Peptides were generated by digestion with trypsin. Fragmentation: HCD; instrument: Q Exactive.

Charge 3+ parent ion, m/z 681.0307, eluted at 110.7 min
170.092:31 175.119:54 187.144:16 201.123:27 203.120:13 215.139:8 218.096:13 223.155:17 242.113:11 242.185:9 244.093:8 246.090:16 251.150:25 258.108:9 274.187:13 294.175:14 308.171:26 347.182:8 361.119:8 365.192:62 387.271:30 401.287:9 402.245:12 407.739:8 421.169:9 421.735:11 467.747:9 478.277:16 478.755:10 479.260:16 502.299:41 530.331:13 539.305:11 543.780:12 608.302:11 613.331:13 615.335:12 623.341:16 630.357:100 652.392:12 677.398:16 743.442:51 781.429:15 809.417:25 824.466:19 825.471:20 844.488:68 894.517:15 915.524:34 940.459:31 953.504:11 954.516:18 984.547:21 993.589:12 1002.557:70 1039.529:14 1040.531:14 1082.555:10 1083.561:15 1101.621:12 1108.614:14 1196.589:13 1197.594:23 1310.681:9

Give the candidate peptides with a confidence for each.
LKQEYFMVSATLQDIVR - very high

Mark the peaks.
175.119 y1, 187.144 int(TL-CO), 215.139 int(TL), 242.185 b2, 244.093 int(QD), 258.108 int(QE), 274.187 y2, 387.271 y3, 421.169 int(QEY), 502.299 y4, 613.331 y5-NH3, 630.357 y5, 743.442 y6, 781.429 a6, 809.417 b6, 844.488 y7, 915.524 y8, 940.459 b7, 984.547 y9-H2O, 1002.557 y9, 1039.529 b8, 1040.531 b8 isotope, 1101.621 y10, 1197.594 b10

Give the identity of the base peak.
The signal at m/z 630.357 corresponds to y5, namely the last 5 residues (QDIVR), charge 1+.

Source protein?
Alpha-1,4 glucan phosphorylase (NEMVEDRAFT_v1g246875, A7SR65), residues 298 to 314.

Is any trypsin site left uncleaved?
Count: 1. Location: after K2.